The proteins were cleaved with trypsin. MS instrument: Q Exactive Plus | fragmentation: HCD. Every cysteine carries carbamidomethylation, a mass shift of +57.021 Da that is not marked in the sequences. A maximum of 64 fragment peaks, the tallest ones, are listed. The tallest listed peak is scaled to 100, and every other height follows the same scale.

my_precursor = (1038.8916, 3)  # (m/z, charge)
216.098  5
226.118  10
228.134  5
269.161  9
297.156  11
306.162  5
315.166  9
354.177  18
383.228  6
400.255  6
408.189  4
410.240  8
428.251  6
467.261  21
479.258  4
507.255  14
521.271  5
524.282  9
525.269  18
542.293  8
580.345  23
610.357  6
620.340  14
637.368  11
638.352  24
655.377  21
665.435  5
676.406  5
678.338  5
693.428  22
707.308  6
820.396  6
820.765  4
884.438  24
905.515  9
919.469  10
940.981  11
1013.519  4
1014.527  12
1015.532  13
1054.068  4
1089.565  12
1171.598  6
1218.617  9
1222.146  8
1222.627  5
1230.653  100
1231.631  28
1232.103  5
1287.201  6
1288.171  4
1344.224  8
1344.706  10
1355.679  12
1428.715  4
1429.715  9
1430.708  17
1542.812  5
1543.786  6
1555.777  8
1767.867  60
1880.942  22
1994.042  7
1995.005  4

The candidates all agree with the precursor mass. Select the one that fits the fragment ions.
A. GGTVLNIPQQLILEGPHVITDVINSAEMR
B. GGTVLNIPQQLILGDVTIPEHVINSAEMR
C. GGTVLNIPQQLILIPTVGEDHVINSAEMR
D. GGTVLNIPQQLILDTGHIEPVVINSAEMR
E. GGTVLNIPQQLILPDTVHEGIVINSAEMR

Answer: E
Totals of matched b and y ions: 18 for A, 18 for B, 18 for C, 18 for D and 23 for E.

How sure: 99%
Ions assigned: {"306.162": "y2", "707.308": "y6", "820.396": "y7", "919.469": "y8", "1089.565": "y10", "1218.617": "y11", "1355.679": "y12", "678.338": "y12^2", "1555.777": "y14", "1767.867": "y16", "884.438": "y16^2", "1880.942": "y17", "940.981": "y17^2", "1994.042": "y18", "1054.068": "y19^2", "1230.653": "y22^2", "1287.201": "y23^2", "1344.224": "y24^2", "216.098": "b3", "315.166": "b4", "428.251": "b5", "542.293": "b6", "655.377": "b7", "1014.527": "y9-H2O", "1015.532": "y9-NH3", "1222.146": "y22-NH3^2", "297.156": "b4-H2O", "410.240": "b5-H2O", "524.282": "b6-H2O", "525.269": "b6-NH3", "637.368": "b7-H2O", "638.352": "b7-NH3", "400.255": "a5", "226.118": "int PQ", "228.134": "int LN", "354.177": "int PQQ", "467.261": "int IPQQ", "580.345": "int PQQLI", "693.428": "int PQQLIL"}